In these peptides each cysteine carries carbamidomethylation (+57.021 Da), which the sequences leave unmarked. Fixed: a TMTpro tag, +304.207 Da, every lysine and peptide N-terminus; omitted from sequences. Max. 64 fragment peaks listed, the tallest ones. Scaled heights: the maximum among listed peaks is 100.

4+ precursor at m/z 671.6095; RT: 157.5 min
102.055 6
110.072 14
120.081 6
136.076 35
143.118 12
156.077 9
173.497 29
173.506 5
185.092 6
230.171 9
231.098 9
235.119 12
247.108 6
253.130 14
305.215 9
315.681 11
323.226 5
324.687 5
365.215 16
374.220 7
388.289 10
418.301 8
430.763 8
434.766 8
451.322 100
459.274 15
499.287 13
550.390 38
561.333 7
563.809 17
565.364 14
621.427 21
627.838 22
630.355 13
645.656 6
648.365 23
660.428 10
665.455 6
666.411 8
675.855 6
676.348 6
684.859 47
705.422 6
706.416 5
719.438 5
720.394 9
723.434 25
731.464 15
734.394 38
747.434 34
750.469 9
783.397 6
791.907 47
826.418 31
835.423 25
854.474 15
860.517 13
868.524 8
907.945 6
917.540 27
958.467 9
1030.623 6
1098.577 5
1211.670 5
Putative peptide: LLEAHEEQNVDSYTEAVK (firm)
Mods: only the fixed ones | Chemical formula: C105[13C]14H189N25[15N]4O40 | Calculated monoisotopic mass: 2682.3998 Da | Mass error: +3.4 ppm | Explained intensity: 57% | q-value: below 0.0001 | Protein match: Alpha-soluble NSF attachment protein (Napa, Q9DB05) | Residues: 247-264 | Neutral mass: 2682.409 Da | Order not fixed by the main ion series: L2-E3, Y13-T14
Labelled peaks: 102.055: immonium E; 110.072: immonium H; 136.076: immonium Y; 231.098: int TE; 305.215: intact tag; 418.301: b1; 434.766: b5++; 451.322: y1; 499.287: b6++; 550.390: y2; 563.809: b7++; 621.427: y3; 627.838: b8++; 660.428: b3; 675.855: b9-H2O++; 676.348: b9-NH3++; 684.859: b9++; 731.464: b4; 734.394: b10++; 750.469: y4; 783.397: b11-NH3++; 791.907: b11++; 826.418: b12-H2O++; 835.423: b12++; 868.524: b5; 907.945: b13-H2O++; 958.467: b14-H2O++
Likely also present: AGQSVIGLQMGTNK (3+), giving 561.333: b3; 565.364: y2; 648.365: b4; 666.411: y3; 723.434: y4; 747.434: b5; 854.474: y5; 860.517: b6; 917.540: b7; 1030.623: b8

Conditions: This sample is of Mus musculus origin. Proteins were subjected to digestion with trypsin. Acquisition: HCD on Orbitrap Fusion.